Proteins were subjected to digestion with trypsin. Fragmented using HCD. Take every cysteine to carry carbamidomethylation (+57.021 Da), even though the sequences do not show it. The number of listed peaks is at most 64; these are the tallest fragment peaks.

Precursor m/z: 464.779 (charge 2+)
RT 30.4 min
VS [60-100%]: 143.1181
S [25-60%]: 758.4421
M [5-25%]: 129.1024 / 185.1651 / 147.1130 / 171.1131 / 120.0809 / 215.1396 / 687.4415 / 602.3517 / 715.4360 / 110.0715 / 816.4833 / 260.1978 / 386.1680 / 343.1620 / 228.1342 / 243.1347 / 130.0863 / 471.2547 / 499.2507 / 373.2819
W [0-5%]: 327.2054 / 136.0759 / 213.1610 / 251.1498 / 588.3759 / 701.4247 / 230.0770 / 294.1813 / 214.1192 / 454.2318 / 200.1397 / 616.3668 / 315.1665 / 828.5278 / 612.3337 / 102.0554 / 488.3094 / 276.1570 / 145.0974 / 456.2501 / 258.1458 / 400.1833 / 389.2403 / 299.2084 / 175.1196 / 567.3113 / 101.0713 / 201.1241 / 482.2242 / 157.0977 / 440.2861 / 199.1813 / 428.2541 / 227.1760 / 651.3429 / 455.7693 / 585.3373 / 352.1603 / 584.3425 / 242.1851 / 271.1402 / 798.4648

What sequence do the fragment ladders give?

Neutral precursor mass: 927.543 Da, from m/z 464.779 at charge 2+.

y ladder as read from the C-terminus, with water plus a proton (19.018) as the base:
y1 147.1130: +128.0952 = K
y2 260.1978: +113.0848 = L/I
y3 373.2819: +113.0841 = L/I
y4 488.3094: +115.0275 = D
y5 602.3517: +114.0423 = N
y6 701.4247: +99.0730 = V
y7 758.4421: +57.0174 = G
Difference between MH+ and the last y ion: 170.11 = a gap that fits A + V, or G + L/I (order open)

Here is the b series, read from the N-terminus and starting from a proton (1.007):
b2 171.1131: +170.1058 = a gap that fits A + V, or G + L/I (order open)
b3 228.1342: +57.0211 = G
b4 327.2054: +99.0712 = V

Sequence with mass gaps: <170.1058>GVNDLLK. Any L could be I.

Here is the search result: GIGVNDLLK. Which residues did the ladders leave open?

The gap of 170.1058 is GI, calculated 170.106.
Calculated mass 927.539 Da; observed 927.543 Da.

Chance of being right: 0.99
Fragment ions: 129.1024 y1-H2O, 130.0863 y1-NH3, 143.1181 a2, 147.1130 y1, 157.0977 internal GV, 171.1131 b2, 199.1813 internal LL-CO, 200.1397 a3, 214.1192 internal VN, 227.1760 internal LL, 228.1342 b3, 230.0770 internal ND, 242.1851 y2-H2O, 260.1978 y2, 271.1402 internal GVN, 299.2084 a4, 327.2054 b4, 343.1620 internal NDL, 373.2819 y3, 386.1680 internal GVND, 455.7693 prec-H2O++, 488.3094 y4, 584.3425 y5-H2O, 602.3517 y5, 651.3429 b7-H2O, 701.4247 y6, 758.4421 y7